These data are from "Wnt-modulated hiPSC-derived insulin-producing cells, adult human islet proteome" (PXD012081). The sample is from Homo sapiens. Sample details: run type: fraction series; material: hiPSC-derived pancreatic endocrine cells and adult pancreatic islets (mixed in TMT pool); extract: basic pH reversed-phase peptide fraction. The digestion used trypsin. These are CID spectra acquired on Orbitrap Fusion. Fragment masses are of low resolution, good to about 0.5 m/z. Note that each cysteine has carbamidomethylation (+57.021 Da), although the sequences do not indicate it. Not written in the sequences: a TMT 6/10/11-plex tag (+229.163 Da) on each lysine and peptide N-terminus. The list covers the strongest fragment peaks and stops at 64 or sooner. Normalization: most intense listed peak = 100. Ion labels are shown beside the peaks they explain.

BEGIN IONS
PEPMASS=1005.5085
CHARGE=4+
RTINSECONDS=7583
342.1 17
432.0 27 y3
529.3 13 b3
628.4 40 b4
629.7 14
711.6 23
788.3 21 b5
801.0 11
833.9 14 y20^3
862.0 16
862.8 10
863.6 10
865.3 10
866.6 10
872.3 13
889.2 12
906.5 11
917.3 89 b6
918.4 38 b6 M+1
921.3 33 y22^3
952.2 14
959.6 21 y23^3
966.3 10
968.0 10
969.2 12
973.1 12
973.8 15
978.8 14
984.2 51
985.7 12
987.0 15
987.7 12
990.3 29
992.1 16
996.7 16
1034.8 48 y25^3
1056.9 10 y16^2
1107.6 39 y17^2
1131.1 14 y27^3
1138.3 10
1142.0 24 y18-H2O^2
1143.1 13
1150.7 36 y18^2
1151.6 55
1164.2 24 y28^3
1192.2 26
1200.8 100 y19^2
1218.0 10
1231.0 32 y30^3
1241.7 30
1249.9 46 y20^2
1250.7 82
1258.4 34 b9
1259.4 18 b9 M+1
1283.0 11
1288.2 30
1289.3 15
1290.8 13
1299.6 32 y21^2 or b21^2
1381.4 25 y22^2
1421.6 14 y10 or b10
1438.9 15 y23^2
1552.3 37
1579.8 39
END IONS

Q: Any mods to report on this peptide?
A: No reportable modification.

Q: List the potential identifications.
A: VTVVCEPEDYVVVSTEMQSSESKDTSLETRR
How sure: confident, 99%

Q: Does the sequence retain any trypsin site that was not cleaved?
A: 2 missed, following K23 and R30.

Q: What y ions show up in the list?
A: y3, y16, y17, y18, y19, y20, y22, y23, y25, y27, y28 and y30.

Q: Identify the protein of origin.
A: Bifunctional purine biosynthesis protein ATIC (ATIC, P31939), residues 142 to 172.

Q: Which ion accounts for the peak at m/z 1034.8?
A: m/z 1034.8: y25^3, the last 25 residues (PEDYVVVSTEMQSSESKDTSLETRR), charge 3+.